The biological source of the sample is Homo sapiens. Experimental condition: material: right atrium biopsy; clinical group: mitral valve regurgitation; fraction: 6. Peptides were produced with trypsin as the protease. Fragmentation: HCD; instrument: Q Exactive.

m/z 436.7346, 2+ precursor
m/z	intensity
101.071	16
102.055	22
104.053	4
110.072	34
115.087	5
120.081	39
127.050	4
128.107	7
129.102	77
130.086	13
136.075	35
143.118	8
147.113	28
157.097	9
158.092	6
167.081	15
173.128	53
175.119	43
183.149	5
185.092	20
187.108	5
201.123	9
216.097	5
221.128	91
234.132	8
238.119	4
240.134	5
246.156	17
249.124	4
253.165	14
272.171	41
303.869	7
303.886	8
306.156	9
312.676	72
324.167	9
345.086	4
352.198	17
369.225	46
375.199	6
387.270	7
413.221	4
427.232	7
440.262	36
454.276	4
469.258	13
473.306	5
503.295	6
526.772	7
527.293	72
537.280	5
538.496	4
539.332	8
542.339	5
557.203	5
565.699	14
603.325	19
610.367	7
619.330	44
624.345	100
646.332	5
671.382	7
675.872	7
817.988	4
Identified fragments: y1 +R = 175.119; y2 +P = 272.171; y3 +P = 369.225; y4 +A = 440.262; y5 +S = 527.293; y6 +P = 624.345; y6(2+) = 312.676; b2 +TF = 249.124; y1-NH3 = 158.092; y3-NH3 = 352.198; a2 = 221.128; internal-PS-CO = 157.097; internal-PS-H2O = 167.081; internal-PS = 185.092; imm(F) = 120.081
Proposed peptide: TFPSAPPR
Est. probability: 0.99
Alternatives: n/a
Chemical formula: C40H61N11O11 | Theoretical neutral mass: 871.4552 Da | Precursor mass error: -0.6 ppm | Bonds covered: 6 of 7 | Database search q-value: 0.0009 | Protein: Potassium/sodium hyperpolarization-activated cyclic nucleotide-gated channel 4 (HCN4, Q9Y3Q4) | Location: 1037-1044 | Species: Homo sapiens | Measured neutral mass: 871.455 Da | Stretches of unproven order: T1-F2